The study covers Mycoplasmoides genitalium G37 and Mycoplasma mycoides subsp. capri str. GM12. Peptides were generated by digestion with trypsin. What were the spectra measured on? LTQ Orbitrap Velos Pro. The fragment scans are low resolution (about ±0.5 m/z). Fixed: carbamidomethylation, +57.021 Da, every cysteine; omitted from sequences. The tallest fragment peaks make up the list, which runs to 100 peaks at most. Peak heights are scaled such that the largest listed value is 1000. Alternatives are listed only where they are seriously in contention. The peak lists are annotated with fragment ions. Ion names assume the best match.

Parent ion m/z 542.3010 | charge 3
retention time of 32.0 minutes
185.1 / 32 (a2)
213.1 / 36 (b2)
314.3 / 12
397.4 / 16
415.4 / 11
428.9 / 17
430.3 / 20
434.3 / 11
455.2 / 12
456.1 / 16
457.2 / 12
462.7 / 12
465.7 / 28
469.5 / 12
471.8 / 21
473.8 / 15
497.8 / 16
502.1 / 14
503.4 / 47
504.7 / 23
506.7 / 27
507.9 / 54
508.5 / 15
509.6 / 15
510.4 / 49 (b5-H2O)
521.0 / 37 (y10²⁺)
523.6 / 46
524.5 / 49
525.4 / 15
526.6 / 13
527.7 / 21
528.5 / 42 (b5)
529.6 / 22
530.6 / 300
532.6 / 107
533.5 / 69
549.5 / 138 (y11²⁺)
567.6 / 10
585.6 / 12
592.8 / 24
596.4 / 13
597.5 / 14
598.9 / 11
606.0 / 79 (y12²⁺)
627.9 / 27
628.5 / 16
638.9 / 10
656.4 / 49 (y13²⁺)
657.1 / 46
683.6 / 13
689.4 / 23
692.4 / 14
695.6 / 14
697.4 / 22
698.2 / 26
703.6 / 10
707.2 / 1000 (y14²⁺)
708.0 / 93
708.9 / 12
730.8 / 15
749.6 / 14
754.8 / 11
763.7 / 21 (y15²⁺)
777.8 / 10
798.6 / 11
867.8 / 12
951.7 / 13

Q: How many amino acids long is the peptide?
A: Length: 16 residues.

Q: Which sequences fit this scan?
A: VITTIGPSTHSAEAIK, 99%

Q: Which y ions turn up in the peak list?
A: y10, y11, y12, y13, y14 and y15.

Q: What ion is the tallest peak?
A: m/z 707.2: y14²⁺, the last 14 residues (TTIGPSTHSAEAIK), charge 2+.

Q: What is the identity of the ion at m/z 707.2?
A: The ion y14²⁺ accounts for m/z 707.2: the last 14 residues (TTIGPSTHSAEAIK), charge 2+.

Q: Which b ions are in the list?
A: b2 and b5.